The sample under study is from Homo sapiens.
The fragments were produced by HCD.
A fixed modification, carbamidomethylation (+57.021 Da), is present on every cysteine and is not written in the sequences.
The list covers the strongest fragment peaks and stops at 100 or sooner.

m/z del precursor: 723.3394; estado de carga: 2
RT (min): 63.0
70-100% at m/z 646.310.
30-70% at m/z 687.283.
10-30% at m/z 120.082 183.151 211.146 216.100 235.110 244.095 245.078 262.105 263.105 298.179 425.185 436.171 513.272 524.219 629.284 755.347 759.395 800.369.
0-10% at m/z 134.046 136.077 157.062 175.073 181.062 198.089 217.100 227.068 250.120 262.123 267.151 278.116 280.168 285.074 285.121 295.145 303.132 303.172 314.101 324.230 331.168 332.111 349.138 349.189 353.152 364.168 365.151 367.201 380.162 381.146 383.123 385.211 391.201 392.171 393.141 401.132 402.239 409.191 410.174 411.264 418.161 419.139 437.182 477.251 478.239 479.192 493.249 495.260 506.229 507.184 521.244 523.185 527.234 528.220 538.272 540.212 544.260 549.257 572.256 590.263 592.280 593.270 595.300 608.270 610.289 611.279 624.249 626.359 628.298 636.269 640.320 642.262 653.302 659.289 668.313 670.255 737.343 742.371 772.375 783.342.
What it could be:
* DFFNYLPLSSQD (almost certain)
Modifications: none
Molecular formula: C67H92N14O22
Theoretical neutral mass: 1444.6511 Da
Explained intensity: 75%
Bond coverage: 10 of 11
Species: Homo sapiens
Order not fixed by the main ion series: D1-F2
Fragment matches: 120.082 = imm(F); 134.046 = y1; 136.077 = imm(Y); 157.062 = SS-H2O internal; 175.073 = SS internal; 183.151 = LP-CO internal; 198.089 = SQ-H2O internal; 211.146 = LP internal; 216.100 = SQ internal; 235.110 = a2; 244.095 = y2-H2O; 245.078 = y2-NH3; 250.120 = NY-CO internal; 262.105 = y2; 262.123 = FN internal; 263.105 = b2; 267.151 = FF-CO internal; 278.116 = NY internal; 280.168 = PLS-H2O internal; 285.121 = SSQ-H2O internal; 295.145 = FF internal; 298.179 = PLS internal; 303.132 = SSQ internal; 324.230 = LPL internal; 332.111 = y3-NH3; 349.138 = y3; 385.211 = PLSS internal; 391.201 = NYL internal; 409.191 = FFN internal; 410.174 = b3; 411.264 = LPLS internal; 418.161 = y4-H2O; 425.185 = FNY internal; 436.171 = y4; 513.272 = PLSSQ internal; 524.219 = b4; 538.272 = FNYL internal; 549.257 = y5; 572.256 = FFNY internal; 628.298 = y6-H2O; 629.284 = y6-NH3; 646.310 = y6; 659.289 = a5; 670.255 = b5-NH3; 687.283 = b5; 742.371 = y7-NH3; 759.395 = y7; 772.375 = a6; 783.342 = b6-NH3; 800.369 = b6